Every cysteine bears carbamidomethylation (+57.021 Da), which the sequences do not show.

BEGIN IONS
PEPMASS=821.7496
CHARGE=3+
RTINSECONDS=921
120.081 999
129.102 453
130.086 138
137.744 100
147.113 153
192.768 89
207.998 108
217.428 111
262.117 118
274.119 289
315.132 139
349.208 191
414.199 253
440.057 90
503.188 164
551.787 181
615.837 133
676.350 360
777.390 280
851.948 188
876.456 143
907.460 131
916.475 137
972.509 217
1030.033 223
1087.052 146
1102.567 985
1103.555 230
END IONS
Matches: {"GSFNNLQTENKKPEVTPTETTK": "90%"}
Calculated monoisotopic mass: 2462.2289 Da
Intensity explained: 76%
Species: Anncaliia algerae
Precursor neutral mass: 2462.227 Da
Order not fixed by the main ion series: G1-N5, L6-Q7, T8-K11, P13-E14, P17-E19
Interpreted peaks: imm. F (120.081) | y10 (1102.567) | y1-H2O (129.102) | y6 (676.350) | b3-H2O (274.119) | y7 (777.390) | y17++ (972.509) | y3 (349.208) | y15++ (851.948) | y10++ (551.787) | b5-NH3 (503.188) | y1 (147.113) | y8 (876.456) | y1-NH3 (130.086) | y11++ (615.837) | y16-NH3++ (907.460) | int(FN) (262.117)

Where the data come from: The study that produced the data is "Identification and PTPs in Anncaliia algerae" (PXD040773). Sample origin: Anncaliia algerae. Conditions of this sample: material: purified polar tubes from germinated spores; extract: total extract: 2.5% SDS with 100 mM DTT. The protein sample was treated with trypsin for digestion. These are HCD spectra acquired on Q Exactive HF.